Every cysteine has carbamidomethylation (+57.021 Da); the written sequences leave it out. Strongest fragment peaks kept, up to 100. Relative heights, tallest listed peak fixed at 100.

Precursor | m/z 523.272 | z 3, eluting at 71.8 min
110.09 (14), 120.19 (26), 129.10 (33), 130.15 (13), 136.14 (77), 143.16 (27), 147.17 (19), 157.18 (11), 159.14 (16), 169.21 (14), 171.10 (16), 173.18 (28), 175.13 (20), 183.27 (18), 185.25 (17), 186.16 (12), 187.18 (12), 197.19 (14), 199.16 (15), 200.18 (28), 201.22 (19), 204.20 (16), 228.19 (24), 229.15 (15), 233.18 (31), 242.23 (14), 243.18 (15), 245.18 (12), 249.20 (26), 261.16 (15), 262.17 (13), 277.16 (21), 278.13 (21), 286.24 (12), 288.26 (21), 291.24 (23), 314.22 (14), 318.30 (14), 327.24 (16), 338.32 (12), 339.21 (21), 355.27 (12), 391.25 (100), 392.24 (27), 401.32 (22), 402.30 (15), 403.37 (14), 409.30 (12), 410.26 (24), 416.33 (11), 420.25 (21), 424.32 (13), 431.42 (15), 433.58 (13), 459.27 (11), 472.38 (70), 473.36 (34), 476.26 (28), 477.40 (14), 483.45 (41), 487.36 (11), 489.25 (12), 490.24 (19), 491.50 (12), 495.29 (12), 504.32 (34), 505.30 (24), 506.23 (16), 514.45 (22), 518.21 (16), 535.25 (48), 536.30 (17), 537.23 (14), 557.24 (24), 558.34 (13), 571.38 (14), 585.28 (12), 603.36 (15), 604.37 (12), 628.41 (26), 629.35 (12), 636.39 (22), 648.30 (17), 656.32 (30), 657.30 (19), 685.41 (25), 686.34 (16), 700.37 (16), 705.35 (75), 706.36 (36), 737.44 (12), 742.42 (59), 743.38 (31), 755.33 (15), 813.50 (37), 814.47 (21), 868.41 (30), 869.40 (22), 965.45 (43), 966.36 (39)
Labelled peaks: [(147.17, "y1 +K"), (204.20, "y2 +G"), (291.24, "y3 +S"), (420.25, "y4 +E"), (535.25, "y5 +D"), (648.30, "y6 +I"), (705.35, "y7 +G"), (868.41, "y8 +Y"), (965.45, "y9 +P"), (483.45, "y9++"), (277.16, "b2 +LY"), (391.25, "b3 +N"), (504.32, "b4 +I"), (603.36, "b5 +V"), (700.37, "b6 +P"), (129.10, "y1-H2O"), (518.21, "y5-NH3"), (249.20, "a2"), (136.14, "Y immonium"), (392.24, "b3 isotope"), (536.30, "y5 isotope"), (706.36, "y7 isotope")]
Assignment: LYNIVPYGIDESGK
Conf.: 99%
Formula: C72H110N16O23
Calculated mass: 1566.7930 Da
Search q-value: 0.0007
Precursor neutral mass: 1566.794 Da

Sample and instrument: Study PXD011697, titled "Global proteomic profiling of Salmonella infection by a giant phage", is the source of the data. The sample was taken from Salmonella phage SPN3US. Experimental condition: material: cells; medium: M9CA medium with glucose. Cleaved with trypsin. The peptides were measured on Orbitrap Fusion Lumos. Fragment m/z values are accurate only to about 0.5.